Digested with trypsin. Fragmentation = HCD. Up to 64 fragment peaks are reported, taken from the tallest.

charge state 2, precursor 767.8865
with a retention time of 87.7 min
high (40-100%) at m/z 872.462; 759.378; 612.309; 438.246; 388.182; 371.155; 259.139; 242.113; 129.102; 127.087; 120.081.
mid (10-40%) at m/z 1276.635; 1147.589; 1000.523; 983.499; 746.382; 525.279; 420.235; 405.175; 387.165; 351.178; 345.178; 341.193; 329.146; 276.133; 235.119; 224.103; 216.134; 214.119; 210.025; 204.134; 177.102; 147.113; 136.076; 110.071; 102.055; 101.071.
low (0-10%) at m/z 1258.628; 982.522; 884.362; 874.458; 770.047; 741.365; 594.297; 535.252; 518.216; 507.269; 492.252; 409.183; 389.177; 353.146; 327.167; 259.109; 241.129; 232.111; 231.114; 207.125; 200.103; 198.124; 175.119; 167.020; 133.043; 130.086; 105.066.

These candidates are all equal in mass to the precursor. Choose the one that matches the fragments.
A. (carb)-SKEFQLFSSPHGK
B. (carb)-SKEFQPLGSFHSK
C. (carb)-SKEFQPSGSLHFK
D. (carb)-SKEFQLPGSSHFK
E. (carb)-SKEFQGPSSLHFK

A - (carb)-SKEFQLFSSPHGK.

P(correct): 99%
Fragment matches: imm(Q) 101.071, imm(E) 102.055, imm(H) 110.071, imm(F) 120.081, y1-H2O 129.102, y1-NH3 130.086, y1 147.113, y2 204.134, int. PH-CO 207.125, int. PH 235.119, b2-H2O 241.129, b2-NH3 242.113, b2 259.139, int. FQ 276.133, y3 341.193, b3-NH3 371.155, int. EFQ-H2O 387.165, b3 388.182, int. EFQ 405.175, int. SSPH 409.183, y4-H2O 420.235, y4 438.246, y9-NH3++ 492.252, y5-H2O 507.269, y5 525.279, b4 535.252, y6-H2O 594.297, y6 612.309, y7-H2O 741.365, y7 759.378, y8 872.462, y9-NH3 983.499, y9 1000.523, y10 1147.589, y11-H2O 1258.628, y11 1276.635